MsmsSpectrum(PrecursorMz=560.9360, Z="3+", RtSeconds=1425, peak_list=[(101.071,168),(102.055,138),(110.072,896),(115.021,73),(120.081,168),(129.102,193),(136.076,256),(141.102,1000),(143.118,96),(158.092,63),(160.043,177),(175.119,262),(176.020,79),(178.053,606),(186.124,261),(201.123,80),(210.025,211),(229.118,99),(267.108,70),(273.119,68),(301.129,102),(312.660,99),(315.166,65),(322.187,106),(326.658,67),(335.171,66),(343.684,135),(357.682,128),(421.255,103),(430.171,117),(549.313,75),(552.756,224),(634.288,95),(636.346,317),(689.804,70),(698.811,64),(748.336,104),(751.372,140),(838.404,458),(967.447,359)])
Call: [Carbamidomethyl]-KVEYHESDSQVFR 0.80 / K[Carbamidomethyl]VEYHESDSQVFR 0.10
Precursor neutral mass: 1679.786 Da
Interpreted peaks (top candidate):
101.07 imm Q
102.06 imm E
110.07 imm H
120.08 imm F
136.08 imm Y
158.09 y1-NH3
175.12 y1
186.12 b1
201.12 int VE-CO
229.12 int VE
267.11 int HE
301.13 int YH
315.17 int SQV
322.19 y2
357.68 b5 2+
421.26 y3
430.17 int EYH
549.31 y4
552.76 y9 2+
634.29 y10 2+
636.35 y5
689.80 y11-H2O 2+
698.81 y11 2+
748.34 y12 2+
751.37 y6
838.40 y7
967.45 y8

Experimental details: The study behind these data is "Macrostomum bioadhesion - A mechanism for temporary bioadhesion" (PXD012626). The biological material was derived from Macrostomum lignano. The sample: strain: DV1; material: adhesive footprints. Proteolytic enzyme: trypsin. Run on Q Exactive, fragmented with HCD.